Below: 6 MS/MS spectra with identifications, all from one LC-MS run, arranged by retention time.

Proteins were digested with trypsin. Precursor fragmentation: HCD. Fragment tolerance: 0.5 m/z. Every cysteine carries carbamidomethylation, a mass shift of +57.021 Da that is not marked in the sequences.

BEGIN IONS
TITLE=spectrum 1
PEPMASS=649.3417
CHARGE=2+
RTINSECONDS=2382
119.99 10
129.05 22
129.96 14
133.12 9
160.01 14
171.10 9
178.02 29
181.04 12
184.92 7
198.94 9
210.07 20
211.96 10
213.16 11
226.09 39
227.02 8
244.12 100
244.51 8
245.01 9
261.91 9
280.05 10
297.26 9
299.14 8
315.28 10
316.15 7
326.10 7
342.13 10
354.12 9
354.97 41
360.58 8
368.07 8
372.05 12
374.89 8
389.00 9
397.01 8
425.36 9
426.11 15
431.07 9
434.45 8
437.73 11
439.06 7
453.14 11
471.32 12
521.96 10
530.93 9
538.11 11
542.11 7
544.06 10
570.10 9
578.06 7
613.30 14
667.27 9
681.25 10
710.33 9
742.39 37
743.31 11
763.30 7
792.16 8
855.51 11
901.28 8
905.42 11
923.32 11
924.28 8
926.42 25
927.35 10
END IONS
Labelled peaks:
129.05	y1-H2O+
226.09	b2-H2O+ or y2-H2O+
244.12	y2+ or b2+
354.12	b3-H2O+
354.97	b3-NH3+
372.05	b3+
426.11	b4-NH3+
471.32	y5+
538.11	b5-H2O+
542.11	y6+
613.30	y7+
667.27	b6-H2O+
742.39	y8+
743.31	y8+ isotope
855.51	y9+
923.32	b10-H2O+
926.42	y10+
927.35	y10+ isotope
Proposed peptides:
#1 QDQALEAAGGLPK - 0.99

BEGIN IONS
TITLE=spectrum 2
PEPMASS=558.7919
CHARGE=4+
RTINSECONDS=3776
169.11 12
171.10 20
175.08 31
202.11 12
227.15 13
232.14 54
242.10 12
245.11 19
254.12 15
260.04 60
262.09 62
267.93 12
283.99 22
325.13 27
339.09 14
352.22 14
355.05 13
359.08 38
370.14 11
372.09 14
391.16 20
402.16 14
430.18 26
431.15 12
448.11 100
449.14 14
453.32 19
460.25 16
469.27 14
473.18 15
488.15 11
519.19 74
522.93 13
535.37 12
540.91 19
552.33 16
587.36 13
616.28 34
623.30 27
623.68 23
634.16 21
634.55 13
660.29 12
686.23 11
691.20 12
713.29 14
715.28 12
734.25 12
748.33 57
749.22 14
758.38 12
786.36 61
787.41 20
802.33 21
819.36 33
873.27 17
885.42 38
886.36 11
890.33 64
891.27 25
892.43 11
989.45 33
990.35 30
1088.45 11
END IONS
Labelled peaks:
171.10	b2+
175.08	y1+
227.15	b5++
245.11	y2-NH3+
260.04	y5++
262.09	y2+
391.16	y3+
430.18	y4-H2O+
448.11	y4+
449.14	y4+ isotope
453.32	b5+
519.19	y5+
552.33	b6+
623.30	b7+
634.16	y6+
748.33	y7+
749.22	y7+ isotope
758.38	a8+
786.36	b8+
787.41	b8+ isotope
819.36	y8+
873.27	y9-NH3+
885.42	b9+
886.36	b9+ isotope
890.33	y9+
891.27	y9+ isotope
989.45	y10+
1088.45	y11+
Proposed peptides:
#1 GLKPGVAYVVCVVAANDAGESR - 0.99

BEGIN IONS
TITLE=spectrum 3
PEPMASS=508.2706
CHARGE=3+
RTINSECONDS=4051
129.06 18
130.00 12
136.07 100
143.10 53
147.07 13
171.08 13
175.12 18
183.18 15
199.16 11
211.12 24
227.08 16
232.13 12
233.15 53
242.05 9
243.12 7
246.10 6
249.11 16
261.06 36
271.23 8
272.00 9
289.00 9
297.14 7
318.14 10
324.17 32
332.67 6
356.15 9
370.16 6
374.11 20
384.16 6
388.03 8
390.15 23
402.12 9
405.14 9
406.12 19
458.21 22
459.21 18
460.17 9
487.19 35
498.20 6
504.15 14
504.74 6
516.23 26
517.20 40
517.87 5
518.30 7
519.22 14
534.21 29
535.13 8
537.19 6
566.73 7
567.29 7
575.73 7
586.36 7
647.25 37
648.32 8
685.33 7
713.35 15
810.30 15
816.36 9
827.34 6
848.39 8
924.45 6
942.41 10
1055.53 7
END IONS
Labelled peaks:
129.06	y1-H2O+
136.07	Imm-Y
147.07	y1+
233.15	a2+
246.10	y2+
261.06	b2+
324.17	y5++
356.15	b3-H2O+
374.11	b3+
388.03	y3-H2O+
406.12	y3+
487.19	b4+
516.23	y4-H2O+
517.20	y4-NH3+
519.22	y8++
534.21	y4+
535.13	y4+ isotope
575.73	y9++
647.25	y5+
648.32	y5+ isotope
713.35	b6+
810.30	y6+
Proposed peptides:
#1 YPILPEYLQCVK - 0.99

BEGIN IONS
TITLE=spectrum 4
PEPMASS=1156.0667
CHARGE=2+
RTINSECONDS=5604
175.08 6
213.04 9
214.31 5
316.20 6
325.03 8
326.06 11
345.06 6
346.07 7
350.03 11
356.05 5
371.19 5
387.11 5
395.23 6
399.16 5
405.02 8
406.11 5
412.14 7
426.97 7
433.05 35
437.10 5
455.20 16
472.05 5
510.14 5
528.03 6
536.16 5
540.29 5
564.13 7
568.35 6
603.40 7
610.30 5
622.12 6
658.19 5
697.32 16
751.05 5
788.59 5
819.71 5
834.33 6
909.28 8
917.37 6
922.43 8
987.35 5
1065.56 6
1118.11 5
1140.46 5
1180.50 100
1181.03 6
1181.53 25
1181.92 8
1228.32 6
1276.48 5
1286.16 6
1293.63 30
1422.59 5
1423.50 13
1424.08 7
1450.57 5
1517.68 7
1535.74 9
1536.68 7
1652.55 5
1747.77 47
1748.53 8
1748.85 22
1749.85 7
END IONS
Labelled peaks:
350.03	b3+
433.05	b4-H2O+
536.16	a5+
564.13	b5+
610.30	y5+
697.32	y6+
922.43	y16-H2O++ or y16-NH3++
1180.50	y10+
1293.63	y11+
1422.59	y12+
1517.68	y13-H2O+
1535.74	y13+
1536.68	y13+ isotope
1747.77	y15+
Proposed peptides:
#1 SDFTLPDLELPSWLSTGNYR - 0.99

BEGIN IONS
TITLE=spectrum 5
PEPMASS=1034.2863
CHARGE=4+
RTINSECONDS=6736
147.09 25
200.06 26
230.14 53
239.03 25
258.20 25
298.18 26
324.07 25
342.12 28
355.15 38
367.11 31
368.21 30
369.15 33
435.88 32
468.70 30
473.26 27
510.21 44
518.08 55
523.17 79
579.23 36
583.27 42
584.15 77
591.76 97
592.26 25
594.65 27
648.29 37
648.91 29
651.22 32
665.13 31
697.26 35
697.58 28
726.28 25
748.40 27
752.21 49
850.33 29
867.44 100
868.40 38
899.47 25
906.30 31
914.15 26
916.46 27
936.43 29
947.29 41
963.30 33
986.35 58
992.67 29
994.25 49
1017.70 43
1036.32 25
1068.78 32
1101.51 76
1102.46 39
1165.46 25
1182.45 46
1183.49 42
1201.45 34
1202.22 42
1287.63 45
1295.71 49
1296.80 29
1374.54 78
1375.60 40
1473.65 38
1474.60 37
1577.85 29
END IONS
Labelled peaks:
147.09	y1+
258.20	a3+ or y2-NH3+
367.11	b4-H2O+
523.17	y4+
584.15	b6+
651.22	y5+
697.26	b7+
726.28	a8+
752.21	y6+
850.33	b9-NH3+
867.44	b9+
868.40	b9+ isotope
899.47	y7+
936.43	b10-H2O+
986.35	y8+
1036.32	b11-NH3+
1101.51	y9+
1102.46	y9+ isotope
1165.46	b12-NH3+ or b23-H2O++
1182.45	b12+
1183.49	b12+ isotope
1287.63	y11+
1295.71	b13+ or b26++
1374.54	y12+
1375.60	y12+ isotope
1473.65	y13+
1474.60	y13+ isotope
Proposed peptides:
#1 TPSVAQIGISVELLDSLAQQTPVGNAAVSSVDSFTQFTQK - 0.90

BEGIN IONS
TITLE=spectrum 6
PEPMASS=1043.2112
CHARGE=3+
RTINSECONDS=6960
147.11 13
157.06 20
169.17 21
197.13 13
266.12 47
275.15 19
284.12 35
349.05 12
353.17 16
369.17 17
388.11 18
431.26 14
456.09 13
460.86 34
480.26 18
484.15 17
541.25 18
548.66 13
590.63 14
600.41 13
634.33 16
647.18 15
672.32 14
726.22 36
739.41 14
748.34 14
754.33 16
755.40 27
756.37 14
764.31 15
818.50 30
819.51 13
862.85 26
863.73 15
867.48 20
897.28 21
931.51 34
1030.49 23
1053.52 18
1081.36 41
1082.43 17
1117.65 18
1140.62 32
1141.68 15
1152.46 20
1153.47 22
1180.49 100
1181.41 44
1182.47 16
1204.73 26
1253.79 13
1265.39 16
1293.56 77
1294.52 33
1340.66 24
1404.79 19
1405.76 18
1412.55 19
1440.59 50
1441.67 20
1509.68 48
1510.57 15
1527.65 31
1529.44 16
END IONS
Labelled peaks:
147.11	y1+
157.06	a2+
275.15	y3+
388.11	y4+
456.09	b4-H2O+ or b8++
484.15	b9++
541.25	b10++
590.63	b11++
600.41	y6+
647.18	b12++
726.22	b6+
764.31	b14++
818.50	y8+
819.51	y8+ isotope
862.85	b16++
931.51	y9+
1030.49	y10+
1081.36	b10+ or y21++
1117.65	y11+
1152.46	a11+
1153.47	y23++
1180.49	b11+
1181.41	b11+ isotope
1204.73	y12+
1293.56	b12+
1294.52	b12+ isotope
1404.79	y14+
1405.76	y14+ isotope
1440.59	b13+
1441.67	b13+ isotope
1509.68	b14-H2O+
1510.57	b14-H2O+ isotope
1527.65	b14+
Proposed peptides:
#1 ALCEDHPSGNVIFSPVSLSSVLAM(ox)VLLGAK - 0.99